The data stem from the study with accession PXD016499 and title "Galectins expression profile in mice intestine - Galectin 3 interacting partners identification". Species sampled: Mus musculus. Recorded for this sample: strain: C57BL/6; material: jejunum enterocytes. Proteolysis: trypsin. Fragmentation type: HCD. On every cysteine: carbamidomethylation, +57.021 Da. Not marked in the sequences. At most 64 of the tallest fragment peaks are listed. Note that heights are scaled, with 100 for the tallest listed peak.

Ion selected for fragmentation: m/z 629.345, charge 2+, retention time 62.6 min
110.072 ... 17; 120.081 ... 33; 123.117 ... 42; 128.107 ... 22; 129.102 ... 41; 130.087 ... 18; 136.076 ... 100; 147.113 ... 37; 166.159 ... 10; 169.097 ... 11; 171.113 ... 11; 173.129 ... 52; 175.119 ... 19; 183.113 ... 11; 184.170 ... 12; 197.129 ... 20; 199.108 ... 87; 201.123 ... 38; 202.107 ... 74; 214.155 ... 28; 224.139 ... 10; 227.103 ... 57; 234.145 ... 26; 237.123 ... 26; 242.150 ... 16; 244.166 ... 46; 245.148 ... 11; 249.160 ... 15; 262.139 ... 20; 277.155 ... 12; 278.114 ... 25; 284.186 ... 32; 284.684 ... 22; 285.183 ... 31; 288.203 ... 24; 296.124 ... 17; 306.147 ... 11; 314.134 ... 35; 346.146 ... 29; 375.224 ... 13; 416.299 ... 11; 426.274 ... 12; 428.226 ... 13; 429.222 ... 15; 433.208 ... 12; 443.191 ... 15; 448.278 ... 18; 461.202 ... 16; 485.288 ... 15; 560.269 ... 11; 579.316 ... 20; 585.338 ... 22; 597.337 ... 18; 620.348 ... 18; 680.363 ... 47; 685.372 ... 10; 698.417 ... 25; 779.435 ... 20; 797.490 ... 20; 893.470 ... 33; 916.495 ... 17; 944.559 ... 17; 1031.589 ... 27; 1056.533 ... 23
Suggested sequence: (+26.02)-EASFVLHTISK - 85%
Mods: an acetaldehyde adduct on the N-terminus
Calculated monoisotopic mass: 1256.6765 Da
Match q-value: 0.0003
From protein: Ribosomal protein S6 kinase alpha-1 (Rps6ka1, P18653)
Taxon: Mus musculus
Identified fragments:
- imm. H, 110.072
- imm. F, 120.081
- y(1)-H2O+, 129.102
- y(1)-NH3+, 130.087
- y(1)+, 147.113
- a(2)+, 199.108
- b(2)+, 227.103
- y(2)+, 234.145
- b(3)-H2O+, 296.124
- ASF internal, 306.147
- b(3)+, 314.134
- a(4)+, 433.208
- b(4)-H2O+, 443.191
- y(4)+, 448.278
- b(4)+, 461.202
- b(5)+, 560.269
- y(5)+, 585.338
- prec-H2O++, 620.348
- y(6)+, 698.417
- y(7)+, 797.490
- y(8)+, 944.559
- y(9)+, 1031.589